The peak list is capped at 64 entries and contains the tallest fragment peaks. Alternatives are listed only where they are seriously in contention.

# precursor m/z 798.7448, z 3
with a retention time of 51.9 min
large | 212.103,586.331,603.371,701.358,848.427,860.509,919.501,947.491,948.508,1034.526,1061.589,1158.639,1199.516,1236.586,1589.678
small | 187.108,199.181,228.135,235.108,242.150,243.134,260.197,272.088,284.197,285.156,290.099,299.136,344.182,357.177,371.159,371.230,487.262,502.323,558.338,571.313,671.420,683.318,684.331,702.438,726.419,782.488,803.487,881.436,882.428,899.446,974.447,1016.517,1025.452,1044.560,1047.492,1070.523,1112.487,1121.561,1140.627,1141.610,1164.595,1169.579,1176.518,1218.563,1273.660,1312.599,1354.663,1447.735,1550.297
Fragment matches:
260.20	y2
502.32	y4
603.37	y5
702.44	y6
803.49	y7
860.51	y8
1061.59	y10
1158.64	y11
1273.66	y12
1447.74	y14
487.26	b4
586.33	b5
701.36	b6
848.43	b7
947.49	b8
1034.53	b9
1121.56	b10
1236.59	b11
371.23	y3-H2O
1044.56	y10-NH3
1140.63	y11-H2O
1141.61	y11-NH3
571.31	y11-NH3(2+)
285.16	b5-NH3(2+)
684.33	b6-NH3
1016.52	b9-H2O
558.34	a5
919.50	a8
187.11	internal-VS
212.10	internal-PN
243.13	internal-LE
272.09	internal-SSD-H2O
290.10	internal-SSD
299.14	internal-PNS
344.18	internal-TLE
What it could be:
- RTQTVDFVSSDPNSGTVTLEIK (0.99)
Modified residues: none
Formula: C102H168N28O38
Calculated monoisotopic mass: 2393.2074 Da
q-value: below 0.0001
Probable co-eluting peptide: VQEVAFMPMNASDGPHYGANMK/3 at m/z 798.70, with b2 228.14, b3 357.18, y6 683.32, y9 974.45, y11 1176.52, b11 1218.56, y15 1589.68

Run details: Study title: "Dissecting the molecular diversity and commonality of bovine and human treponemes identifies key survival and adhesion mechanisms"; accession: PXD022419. Proteins were proteolysed with trypsin. Measured on Q Exactive.